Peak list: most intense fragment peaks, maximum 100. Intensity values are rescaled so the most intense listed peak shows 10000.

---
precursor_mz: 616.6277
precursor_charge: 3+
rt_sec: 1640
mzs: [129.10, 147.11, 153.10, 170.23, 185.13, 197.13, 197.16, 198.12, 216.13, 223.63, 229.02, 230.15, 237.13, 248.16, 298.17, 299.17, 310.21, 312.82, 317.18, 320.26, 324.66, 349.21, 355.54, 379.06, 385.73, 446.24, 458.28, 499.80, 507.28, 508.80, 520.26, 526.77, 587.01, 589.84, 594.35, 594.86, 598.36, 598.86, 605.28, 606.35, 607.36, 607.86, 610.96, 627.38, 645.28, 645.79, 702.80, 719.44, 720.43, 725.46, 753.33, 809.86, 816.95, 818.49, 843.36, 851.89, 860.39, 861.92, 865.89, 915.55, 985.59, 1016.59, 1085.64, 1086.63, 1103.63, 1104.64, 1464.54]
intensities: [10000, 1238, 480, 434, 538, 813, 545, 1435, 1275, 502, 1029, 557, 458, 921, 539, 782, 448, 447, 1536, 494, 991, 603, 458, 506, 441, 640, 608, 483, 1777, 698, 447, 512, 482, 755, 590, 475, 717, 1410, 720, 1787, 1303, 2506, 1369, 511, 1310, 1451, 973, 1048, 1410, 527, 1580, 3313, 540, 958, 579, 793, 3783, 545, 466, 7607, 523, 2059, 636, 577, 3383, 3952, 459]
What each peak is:
| m/z | ion |
|---|---|
| 446.24 | y3 |
| 223.63 | y3(2+) |
| 324.66 | y5(2+) |
| 860.39 | y7 |
| 645.28 | y11(2+) |
| 702.80 | y12(2+) |
| 753.33 | y13(2+) |
| 809.86 | y14(2+) |
| 230.15 | b2 |
| 843.36 | y7-NH3 |
| 851.89 | y15-NH3(2+) |
| 610.96 | parent-NH3(3+) |
| 645.79 | y11(2+)+i |
Best candidate: KTLTDEVNSPDSDRRD
Confidence in the match: 0.90
PTMs: none
Chemical formula: C73H122N24O32
Calculated monoisotopic mass: 1846.8657 Da
Precursor mass error: -2.4 ppm
Cleavages seen: 7 of 15
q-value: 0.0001
From protein: SWI/SNF complex subunit SMARCC2 (SMARCC2, Q8TAQ2)
Residues: 275-290
Taxon: Homo sapiens
Residues the ladder does not order: K1-T2, E6-S9, P10-D11, S12-D13, R14-D16

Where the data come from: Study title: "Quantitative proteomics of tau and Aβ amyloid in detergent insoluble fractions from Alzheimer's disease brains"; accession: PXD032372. Sample: Homo sapiens. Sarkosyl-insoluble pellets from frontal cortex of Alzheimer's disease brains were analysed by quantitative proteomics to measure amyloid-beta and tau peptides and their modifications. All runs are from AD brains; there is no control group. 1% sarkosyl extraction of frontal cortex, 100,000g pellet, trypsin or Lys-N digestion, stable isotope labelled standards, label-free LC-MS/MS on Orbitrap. Sample details: material: frontal cortex; clinical group: Alzheimer's disease. The proteins had been digested by Lys-N. Fragmentation: HCD; instrument: Orbitrap Eclipse.